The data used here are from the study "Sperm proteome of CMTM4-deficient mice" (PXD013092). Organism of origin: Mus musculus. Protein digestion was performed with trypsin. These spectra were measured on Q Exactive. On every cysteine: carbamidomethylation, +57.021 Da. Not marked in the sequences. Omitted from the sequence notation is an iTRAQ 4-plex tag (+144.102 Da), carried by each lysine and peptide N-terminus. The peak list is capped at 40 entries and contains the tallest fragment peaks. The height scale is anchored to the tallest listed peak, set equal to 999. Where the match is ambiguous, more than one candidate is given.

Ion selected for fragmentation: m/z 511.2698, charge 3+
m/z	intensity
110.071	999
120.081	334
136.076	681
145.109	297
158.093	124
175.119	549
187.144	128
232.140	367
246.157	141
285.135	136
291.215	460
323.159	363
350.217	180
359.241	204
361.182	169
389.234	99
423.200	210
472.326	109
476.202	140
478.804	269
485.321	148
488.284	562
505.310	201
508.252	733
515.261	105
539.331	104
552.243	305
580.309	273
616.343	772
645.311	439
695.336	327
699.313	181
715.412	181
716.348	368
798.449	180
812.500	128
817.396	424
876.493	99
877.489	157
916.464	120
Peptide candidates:
1. TLEQVTAHFEGR (99%)
Mods: only the fixed ones; Chemical formula: C64[13C]3H106N19[15N]O21; Monoisotopic mass: 1530.7912 Da; Backbone bonds with an ion: 11 of 11; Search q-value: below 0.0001; Protein: Solute carrier family 2, facilitated glucose transporter member 8 (Slc2a8, Q9JIF3); Protein positions: 466-477; Species: Mus musculus; Order not fixed by the main ion series: none
Marked peaks: immonium H = 110.07, immonium F = 120.08, cleaved tag = 145.11, y1-NH3 = 158.09, y1 = 175.12, y2 = 232.14, b1 = 246.16, int(HF) = 285.14, y5++ = 323.16, b2 = 359.24, y3 = 361.18, b3 = 488.28, y4 = 508.25, b4 = 616.34, y5 = 645.31, b5 = 715.41, y6 = 716.35, b6-H2O = 798.45, y7 = 817.40, y8 = 916.46